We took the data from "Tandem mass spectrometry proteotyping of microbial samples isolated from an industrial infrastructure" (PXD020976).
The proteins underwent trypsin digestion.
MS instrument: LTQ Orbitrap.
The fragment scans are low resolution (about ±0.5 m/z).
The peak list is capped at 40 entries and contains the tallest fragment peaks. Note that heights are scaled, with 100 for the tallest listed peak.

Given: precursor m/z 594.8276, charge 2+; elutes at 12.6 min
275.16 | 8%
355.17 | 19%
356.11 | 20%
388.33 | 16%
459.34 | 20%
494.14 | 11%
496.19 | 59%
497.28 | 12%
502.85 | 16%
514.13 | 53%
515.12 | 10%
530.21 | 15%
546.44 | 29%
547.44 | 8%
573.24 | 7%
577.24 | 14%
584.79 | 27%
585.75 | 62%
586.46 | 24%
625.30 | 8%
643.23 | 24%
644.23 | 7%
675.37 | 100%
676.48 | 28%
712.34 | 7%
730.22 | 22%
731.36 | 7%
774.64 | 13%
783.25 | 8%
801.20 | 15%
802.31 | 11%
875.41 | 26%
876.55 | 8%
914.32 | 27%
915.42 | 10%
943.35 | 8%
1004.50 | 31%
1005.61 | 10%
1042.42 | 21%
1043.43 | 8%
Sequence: AIETVESAIQK [99%]
Elemental formula: C51H89N13O19
Monoisotopic mass: 1187.6398 Da
Intensity explained: 79%
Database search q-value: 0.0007
Annotated peaks: 675.37 = y6, 585.75 = precursor-H2O++, 496.19 = b5-H2O, 514.13 = b5, 1004.50 = y9, 546.44 = y5, 676.48 = y6 13C, 914.32 = b9, 875.41 = y8, 643.23 = b6, 730.22 = b7, 1042.42 = b10, 459.34 = y4, 388.33 = y3, 502.85 = y9++, 801.20 = b8, 497.28 = b5-H2O 13C, 515.12 = b5 13C, 915.42 = b9 13C, 1005.61 = y9 13C, 275.16 = y2, 1043.43 = b10 13C, 783.25 = b8-H2O, 625.30 = b6-H2O, 547.44 = y5 13C, 876.55 = y8 13C, 731.36 = b7 13C, 644.23 = b6 13C, 712.34 = b7-H2O